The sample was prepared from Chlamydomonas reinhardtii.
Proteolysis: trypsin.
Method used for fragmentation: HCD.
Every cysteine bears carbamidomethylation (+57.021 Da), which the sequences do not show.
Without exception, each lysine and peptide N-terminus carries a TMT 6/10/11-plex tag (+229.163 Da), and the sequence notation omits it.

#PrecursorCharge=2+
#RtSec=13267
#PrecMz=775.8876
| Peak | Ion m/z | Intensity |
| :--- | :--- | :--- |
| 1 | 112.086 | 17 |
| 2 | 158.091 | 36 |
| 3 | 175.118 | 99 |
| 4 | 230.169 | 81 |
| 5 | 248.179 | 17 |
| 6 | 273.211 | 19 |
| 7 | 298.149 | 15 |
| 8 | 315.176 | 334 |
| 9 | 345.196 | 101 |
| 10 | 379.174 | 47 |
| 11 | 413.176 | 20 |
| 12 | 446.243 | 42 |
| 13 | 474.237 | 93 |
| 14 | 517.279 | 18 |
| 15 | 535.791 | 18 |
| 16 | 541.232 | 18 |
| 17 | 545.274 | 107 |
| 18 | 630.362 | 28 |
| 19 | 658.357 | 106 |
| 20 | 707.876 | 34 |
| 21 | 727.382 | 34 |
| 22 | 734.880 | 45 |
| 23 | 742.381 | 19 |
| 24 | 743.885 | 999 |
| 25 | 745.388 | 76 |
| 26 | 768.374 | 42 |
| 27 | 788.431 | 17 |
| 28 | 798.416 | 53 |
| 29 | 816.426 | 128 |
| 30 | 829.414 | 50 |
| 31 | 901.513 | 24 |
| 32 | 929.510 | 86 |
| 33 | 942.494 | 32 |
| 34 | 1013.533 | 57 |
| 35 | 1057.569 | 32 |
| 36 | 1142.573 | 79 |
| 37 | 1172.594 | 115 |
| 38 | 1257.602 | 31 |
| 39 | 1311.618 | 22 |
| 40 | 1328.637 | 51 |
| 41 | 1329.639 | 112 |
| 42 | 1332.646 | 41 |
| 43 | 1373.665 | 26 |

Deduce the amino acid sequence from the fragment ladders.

Since the precursor at m/z 775.8876 has charge 2+, its neutral mass is 1549.761 Da.

Take a proton (1.007) as the start and read the b series from the N-terminus:
b1 345.196: +344.189 = D with the terminal +229.16
b2 474.237: +129.041 = E
b3 545.274: +71.037 = A
b4 658.357: +113.083 = L/I
b5 745.388: +87.031 = S
b6 816.426: +71.038 = A
b7 929.510: +113.084 = L/I
b8 1057.569: +128.059 = Q
b9 1172.594: +115.025 = D
What is left from the last b ion to MH+ less water: 360.16 = an unresolved gap

What the steps support is DEALSALQD[gap 360.16]; they leave the rest open. Leu and Ile weigh the same, so both are written L.

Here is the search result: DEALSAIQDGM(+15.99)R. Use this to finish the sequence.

360.16: GM(+15.99)R, 360.158 by calculation
Peptide mass: 1549.761 Da (calculated).

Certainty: high
Labelled peaks: 112.09 R-NH3 immonium, 158.09 y1-NH3, 175.12 y1, 230.17 tag ion, 315.18 y3-CH4SO, 345.20 b1, 379.17 y3, 446.24 a2, 474.24 b2, 517.28 a3, 545.27 b3, 630.36 a4, 658.36 b4, 727.38 b5-H2O, 742.38 y7-CH4SO, 743.89 precursor-CH4SO^2, 745.39 b5, 788.43 a6, 798.42 b6-H2O, 816.43 b6, 829.41 y8-CH4SO, 901.51 a7, 929.51 b7, 942.49 y9-CH4SO, 1013.53 y10-CH4SO, 1057.57 b8, 1142.57 y11-CH4SO, 1172.59 b9